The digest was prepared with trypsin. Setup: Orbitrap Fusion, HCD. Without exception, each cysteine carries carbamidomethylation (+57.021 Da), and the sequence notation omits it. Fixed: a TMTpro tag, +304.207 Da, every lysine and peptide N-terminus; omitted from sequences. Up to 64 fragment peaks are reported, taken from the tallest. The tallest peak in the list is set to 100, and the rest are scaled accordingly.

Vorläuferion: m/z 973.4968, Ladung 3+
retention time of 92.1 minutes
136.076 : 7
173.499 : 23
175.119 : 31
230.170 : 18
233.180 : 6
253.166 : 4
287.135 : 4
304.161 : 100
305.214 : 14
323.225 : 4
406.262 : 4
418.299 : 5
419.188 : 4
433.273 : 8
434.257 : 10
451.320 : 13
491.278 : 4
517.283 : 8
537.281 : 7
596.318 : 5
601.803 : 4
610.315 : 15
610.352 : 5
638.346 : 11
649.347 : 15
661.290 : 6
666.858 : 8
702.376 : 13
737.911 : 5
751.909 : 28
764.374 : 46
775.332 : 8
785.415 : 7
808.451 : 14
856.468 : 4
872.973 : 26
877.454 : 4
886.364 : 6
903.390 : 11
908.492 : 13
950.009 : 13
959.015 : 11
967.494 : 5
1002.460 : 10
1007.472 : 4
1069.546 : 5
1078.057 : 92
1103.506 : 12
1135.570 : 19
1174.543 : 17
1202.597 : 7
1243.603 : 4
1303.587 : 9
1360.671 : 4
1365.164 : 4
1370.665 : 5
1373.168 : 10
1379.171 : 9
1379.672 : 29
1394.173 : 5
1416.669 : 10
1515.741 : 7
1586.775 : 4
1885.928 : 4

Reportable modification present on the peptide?
None to report.

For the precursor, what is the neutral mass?
Take the m/z, subtract 1.00728, multiply what remains by 3, and you get 2917.469 Da.

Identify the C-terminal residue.
R, arginine.

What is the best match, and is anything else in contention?
QTDDLRGEIAVLEATVQNNQDER - 0.99

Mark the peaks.
- y1, 175.119
- y2-17, 287.135
- y2, 304.161
- whole tag, 305.214
- y3, 419.188
- b1, 433.273
- b6(2+), 517.283
- b7-17(2+), 537.281
- b8-17(2+), 601.803
- b8(2+), 610.315
- b3, 649.347
- y5, 661.290
- b9(2+), 666.858
- b10(2+), 702.376
- b11(2+), 751.909
- b4, 764.374
- y6, 775.332
- b12(2+), 808.451
- b13(2+), 872.973
- b5, 877.454
- y7-17, 886.364
- y7, 903.390
- b14(2+), 908.492
- b15-18(2+), 950.009
- b15(2+), 959.015
- precursor-18(3+), 967.494
- y8, 1002.460
- y19-17(2+), 1069.546
- y19(2+), 1078.057
- y9, 1103.506
- y20(2+), 1135.570
- y10, 1174.543
- b8-17, 1202.597
- y22(2+), 1243.603
- y11, 1303.587
- y12, 1416.669
- y13, 1515.741
- y14, 1586.775
- y17, 1885.928